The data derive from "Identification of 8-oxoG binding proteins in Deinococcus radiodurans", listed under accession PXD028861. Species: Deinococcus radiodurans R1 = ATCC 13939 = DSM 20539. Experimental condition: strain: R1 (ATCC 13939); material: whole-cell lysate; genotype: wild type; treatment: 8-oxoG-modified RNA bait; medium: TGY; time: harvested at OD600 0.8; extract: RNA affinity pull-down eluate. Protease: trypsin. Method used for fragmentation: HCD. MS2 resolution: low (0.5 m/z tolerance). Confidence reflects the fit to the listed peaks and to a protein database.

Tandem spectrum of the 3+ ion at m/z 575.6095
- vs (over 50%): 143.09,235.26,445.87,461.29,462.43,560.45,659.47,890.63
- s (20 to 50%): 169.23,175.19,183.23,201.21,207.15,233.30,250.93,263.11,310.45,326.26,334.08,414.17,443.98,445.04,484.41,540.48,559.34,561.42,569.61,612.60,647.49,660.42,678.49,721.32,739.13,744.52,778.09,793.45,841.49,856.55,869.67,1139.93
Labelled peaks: 175.19 [y1 +R]; 461.29 [y4 +NGD]; 560.45 [y5 +V]; 659.47 [y6 +V]; 869.67 [y8 +PL]; 263.11 [b2 +VY]; 334.08 [b3 +A]; 612.60 [b5 +YD]; 856.55 [b7 +DE]; 235.26 [a2]; 660.42 [y6 M+1]
Suggested sequence: VYAYDDEPLVVNGDR
Confidence in the match: 99%
PTMs: none
Molecular formula: C76H113N19O27
Calculated monoisotopic mass: 1723.8053 Da
Precursor mass error: +0.8 ppm
Backbone bonds with an ion: 8 of 14
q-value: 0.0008
From protein: DNA-directed RNA polymerase subunit beta' (rpoC, Q9RVW0)
Protein's organism: Deinococcus radiodurans
Neutral mass: 1723.807 Da
Residues whose order the peaks leave open: V1-Y2, Y4-D5, D6-E7, P8-L9, N12-D14